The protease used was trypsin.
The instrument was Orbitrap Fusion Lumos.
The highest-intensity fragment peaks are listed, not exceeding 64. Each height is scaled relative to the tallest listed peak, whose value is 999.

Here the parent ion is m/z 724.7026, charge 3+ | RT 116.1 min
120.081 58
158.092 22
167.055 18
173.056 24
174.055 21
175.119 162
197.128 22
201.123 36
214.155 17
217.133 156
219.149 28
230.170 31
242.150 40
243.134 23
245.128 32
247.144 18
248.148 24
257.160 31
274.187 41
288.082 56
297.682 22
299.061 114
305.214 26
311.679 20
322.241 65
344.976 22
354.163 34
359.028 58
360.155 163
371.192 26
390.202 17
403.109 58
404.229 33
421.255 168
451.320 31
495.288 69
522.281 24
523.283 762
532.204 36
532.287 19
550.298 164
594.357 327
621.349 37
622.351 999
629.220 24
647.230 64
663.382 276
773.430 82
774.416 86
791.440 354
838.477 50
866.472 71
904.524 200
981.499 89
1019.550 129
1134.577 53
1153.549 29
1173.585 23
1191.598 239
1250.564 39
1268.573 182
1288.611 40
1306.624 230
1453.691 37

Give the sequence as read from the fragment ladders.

The neutral mass calculated from the precursor m/z 724.7026 and charge 3+ is 2171.086 Da.

y series, reading in from the C-terminus, initial value water plus a proton (19.018):
y1 175.119: +156.101 = R
y2 274.187: +99.068 = V
y3 421.255: +147.068 = F
y4 550.298: +129.043 = E
y5 663.382: +113.084 = L/I
y6 791.440: +128.058 = Q
y7 904.524: +113.084 = L/I
y8 1019.550: +115.026 = D
y9 1134.577: +115.027 = D
y10 1191.598: +57.021 = G
y11 1306.624: +115.026 = D
y12 1453.691: +147.067 = F
Whole peptide (MH+) minus the last y ion: 718.40 = a gap, left open

b ladder, starting at 1.007 for a proton, read from the N-terminus:
b(n) 523.283: +522.276 = tentatively A + M(+15.99), or M + S, after taking off the terminal +304.21, order unknown
b(n) 622.351: +99.068 = V
b(n) 866.472: +244.121 = tentatively F + P, or L/I + M, order unknown
b(n) 981.499: +115.027 = D
b(n) 1153.549: +172.050 = tentatively D + G, order unknown
b(n) 1268.573: +115.024 = D

Joining the ladders at b 622.351 and y 1453.691: 97.06 = P

Putting the steps together: [gap 522.276]VPFDGDDLQLEFVR. This is not a full sequence. L = Leu or Ile.

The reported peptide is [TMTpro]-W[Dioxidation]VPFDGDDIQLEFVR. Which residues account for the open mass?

Gap 522.276 -> [TMTpro]-W[Dioxidation] (522.276)
Whole peptide: calculated 2171.086 Da, measured 2171.086.

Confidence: 90%
Peak identities:
mz,ion
120.081,imm(F)
158.092,y1-NH3+
173.056,int. DG
175.119,y1+
197.128,int. VP
214.155,int. IQ-CO
217.133,int. PF-CO
219.149,int. FV-CO
242.150,int. IQ
243.134,int. LE
245.128,int. PF
247.144,int. FV
257.160,y2-NH3+
274.187,y2+
288.082,int. DGD
305.214,cleaved tag
360.155,int. PFD
371.192,int. QLE
390.202,int. LEF
403.109,int. DGDD
404.229,y3-NH3+
421.255,y3+
495.288,a1+
523.283,b1+
532.204,int. PFDGD
532.287,y4-H2O+
550.298,y4+
594.357,a2+
622.351,b2+
647.230,int. PFDGDD
663.382,y5+
773.430,y6-H2O+
774.416,y6-NH3+
791.440,y6+
838.477,a4+
866.472,b4+
904.524,y7+
981.499,b5+
1019.550,y8+
1134.577,y9+
1153.549,b7+
1173.585,y10-H2O+
1191.598,y10+
1250.564,b8-H2O+
1268.573,b8+
1288.611,y11-H2O+
1306.624,y11+
1453.691,y12+